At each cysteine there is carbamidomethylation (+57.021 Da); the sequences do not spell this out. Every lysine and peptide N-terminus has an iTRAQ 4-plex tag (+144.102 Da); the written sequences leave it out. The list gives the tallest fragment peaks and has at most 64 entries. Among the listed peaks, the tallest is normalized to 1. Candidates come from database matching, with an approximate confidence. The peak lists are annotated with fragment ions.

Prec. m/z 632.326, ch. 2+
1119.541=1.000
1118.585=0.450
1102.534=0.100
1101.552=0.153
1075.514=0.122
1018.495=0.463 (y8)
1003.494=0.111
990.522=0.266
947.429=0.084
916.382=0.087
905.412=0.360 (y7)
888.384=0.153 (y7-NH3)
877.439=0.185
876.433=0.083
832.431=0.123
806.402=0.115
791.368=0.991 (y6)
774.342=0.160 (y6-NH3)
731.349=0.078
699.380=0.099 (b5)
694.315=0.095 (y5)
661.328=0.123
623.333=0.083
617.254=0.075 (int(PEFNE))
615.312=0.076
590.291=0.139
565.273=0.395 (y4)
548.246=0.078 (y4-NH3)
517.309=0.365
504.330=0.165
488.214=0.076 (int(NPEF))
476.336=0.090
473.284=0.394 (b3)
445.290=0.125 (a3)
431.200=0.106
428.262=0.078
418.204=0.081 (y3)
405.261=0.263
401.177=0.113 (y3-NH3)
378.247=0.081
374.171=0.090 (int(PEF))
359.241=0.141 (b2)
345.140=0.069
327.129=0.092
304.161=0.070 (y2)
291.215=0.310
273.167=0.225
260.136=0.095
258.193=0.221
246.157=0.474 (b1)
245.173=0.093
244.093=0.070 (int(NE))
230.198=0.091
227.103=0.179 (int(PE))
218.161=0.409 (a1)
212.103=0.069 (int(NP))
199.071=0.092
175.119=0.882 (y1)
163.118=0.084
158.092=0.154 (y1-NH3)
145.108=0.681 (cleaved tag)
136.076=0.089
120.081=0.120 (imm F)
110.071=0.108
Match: TLNPEFNER (99%)
Modifications: only the fixed ones; Elemental formula: C52[13C]3H86N15[15N]O18; Theoretical neutral mass: 1262.6377 Da; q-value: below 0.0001; From protein: Extended synaptotagmin-1 (Esyt1, Q3U7R1); Protein positions: 1020-1028

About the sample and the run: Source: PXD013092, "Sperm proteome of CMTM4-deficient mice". The origin of the sample is Mus musculus. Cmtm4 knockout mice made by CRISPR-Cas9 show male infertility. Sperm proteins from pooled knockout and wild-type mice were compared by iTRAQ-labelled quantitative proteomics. Recorded for this sample: material: sperm; itraq mix: Cmtm4 knockout and wild type. Protease: trypsin. For these measurements the instrument was Q Exactive.